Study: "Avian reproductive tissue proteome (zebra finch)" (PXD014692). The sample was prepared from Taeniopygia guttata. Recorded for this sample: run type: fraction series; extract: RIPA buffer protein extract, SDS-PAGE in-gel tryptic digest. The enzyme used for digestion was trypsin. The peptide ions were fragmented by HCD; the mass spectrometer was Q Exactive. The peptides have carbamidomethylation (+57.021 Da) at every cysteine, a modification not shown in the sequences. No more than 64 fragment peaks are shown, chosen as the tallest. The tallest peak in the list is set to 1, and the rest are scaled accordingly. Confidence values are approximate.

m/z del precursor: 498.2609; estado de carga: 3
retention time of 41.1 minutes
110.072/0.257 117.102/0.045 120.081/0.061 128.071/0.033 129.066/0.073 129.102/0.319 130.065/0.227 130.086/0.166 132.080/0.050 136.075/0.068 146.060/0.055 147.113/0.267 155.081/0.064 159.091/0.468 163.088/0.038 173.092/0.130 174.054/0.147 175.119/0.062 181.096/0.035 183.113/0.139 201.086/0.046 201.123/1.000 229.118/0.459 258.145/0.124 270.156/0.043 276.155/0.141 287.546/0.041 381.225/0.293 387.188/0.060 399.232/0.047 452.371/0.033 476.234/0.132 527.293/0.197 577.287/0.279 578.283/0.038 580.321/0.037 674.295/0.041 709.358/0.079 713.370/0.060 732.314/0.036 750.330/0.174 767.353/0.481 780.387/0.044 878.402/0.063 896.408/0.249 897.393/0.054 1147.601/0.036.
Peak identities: 147.113 (y1 +K), 381.225 (y3 +PH), 580.321 (y5 +AQ), 709.358 (y6 +E), 780.387 (y7 +A), 399.232 (b3 +RLE), 527.293 (b4 +Q), 713.370 (b5 +W), 129.102 (y1-H2O), 130.086 (y1-NH3), 110.072 (Imm-H), 159.091 (Imm-W)
Possible identities:
1. RLEQWAEAQPHK | secure
Mods: none | Elemental formula: C66H101N21O19 | Mass error: +1.7 ppm | Backbone bonds with an ion: 7 of 11 | Taxon: Taeniopygia guttata | Neutral mass: 1491.761 Da | Stretches of unproven order: R1-E3, A8-Q9, P10-H11